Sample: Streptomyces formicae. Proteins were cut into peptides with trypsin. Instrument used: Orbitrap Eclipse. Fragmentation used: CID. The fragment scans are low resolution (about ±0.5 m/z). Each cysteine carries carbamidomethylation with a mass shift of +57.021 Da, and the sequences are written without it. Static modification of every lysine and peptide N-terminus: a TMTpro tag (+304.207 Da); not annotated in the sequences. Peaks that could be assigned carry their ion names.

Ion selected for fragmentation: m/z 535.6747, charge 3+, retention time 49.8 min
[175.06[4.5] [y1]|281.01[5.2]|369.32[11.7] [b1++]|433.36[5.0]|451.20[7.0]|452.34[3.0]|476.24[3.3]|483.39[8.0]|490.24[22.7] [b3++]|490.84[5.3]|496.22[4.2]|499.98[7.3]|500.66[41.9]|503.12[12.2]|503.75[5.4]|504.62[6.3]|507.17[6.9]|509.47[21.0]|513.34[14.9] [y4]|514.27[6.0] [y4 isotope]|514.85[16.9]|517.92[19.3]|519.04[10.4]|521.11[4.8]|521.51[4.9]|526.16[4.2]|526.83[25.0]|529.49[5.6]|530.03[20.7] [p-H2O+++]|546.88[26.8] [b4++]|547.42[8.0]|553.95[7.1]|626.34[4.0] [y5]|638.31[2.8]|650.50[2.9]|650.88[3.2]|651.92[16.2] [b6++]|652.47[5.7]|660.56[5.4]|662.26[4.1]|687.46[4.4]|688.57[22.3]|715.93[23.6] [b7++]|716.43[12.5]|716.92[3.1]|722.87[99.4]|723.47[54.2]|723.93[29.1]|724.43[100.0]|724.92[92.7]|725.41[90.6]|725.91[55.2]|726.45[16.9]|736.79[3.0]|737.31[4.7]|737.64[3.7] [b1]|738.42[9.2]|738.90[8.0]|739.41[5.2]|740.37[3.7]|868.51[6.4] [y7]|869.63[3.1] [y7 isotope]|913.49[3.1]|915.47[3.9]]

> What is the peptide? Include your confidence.
1. KQNLPIQR, probability 0.99

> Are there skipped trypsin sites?
Yes: after K1 (1 in all).

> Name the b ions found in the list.
b1, b3, b4, b6 and b7.